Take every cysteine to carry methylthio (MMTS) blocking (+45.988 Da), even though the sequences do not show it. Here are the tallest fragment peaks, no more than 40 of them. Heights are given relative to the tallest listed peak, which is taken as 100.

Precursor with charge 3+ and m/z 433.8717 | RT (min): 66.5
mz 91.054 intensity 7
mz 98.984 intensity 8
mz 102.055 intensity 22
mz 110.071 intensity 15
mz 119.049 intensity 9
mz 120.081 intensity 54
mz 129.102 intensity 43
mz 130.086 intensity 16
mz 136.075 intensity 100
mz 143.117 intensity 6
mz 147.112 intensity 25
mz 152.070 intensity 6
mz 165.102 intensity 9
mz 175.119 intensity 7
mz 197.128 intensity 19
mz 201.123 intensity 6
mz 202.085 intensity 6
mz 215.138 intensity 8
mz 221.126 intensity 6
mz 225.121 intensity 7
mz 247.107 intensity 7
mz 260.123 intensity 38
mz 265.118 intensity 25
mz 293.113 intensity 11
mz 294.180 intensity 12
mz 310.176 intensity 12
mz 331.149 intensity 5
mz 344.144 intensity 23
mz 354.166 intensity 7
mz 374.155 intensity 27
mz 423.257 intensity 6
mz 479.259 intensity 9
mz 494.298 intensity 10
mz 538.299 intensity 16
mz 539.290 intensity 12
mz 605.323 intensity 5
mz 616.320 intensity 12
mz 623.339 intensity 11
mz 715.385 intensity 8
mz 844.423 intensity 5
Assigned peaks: [(147.112, "y1"), (294.180, "y2"), (479.259, "y4"), (616.320, "y5"), (715.385, "y6"), (844.423, "y7"), (293.113, "b2"), (129.102, "y1-H2O"), (130.086, "y1-NH3"), (265.118, "a2"), (102.055, "immonium E"), (110.071, "immonium H"), (120.081, "immonium F"), (136.075, "immonium Y")]
Leading candidate: YEYEVHANFK
Confidence: 99%
Formula: C61H82N14O18
Error: +0.1 ppm
Backbone bonds with an ion: 7 of 9
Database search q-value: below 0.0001
Taxon: Saccharomyces cerevisiae
Observed mass: 1298.593 Da
Residues the ladder does not order: Y1-E2, A7-N8

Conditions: The origin of the sample is Saccharomyces cerevisiae. The sample: material: whole cell lysate, affinity pulldown eluate; medium: YPD; time: mid-exponential phase. Digestion enzyme: trypsin. The peptides were measured on Q Exactive.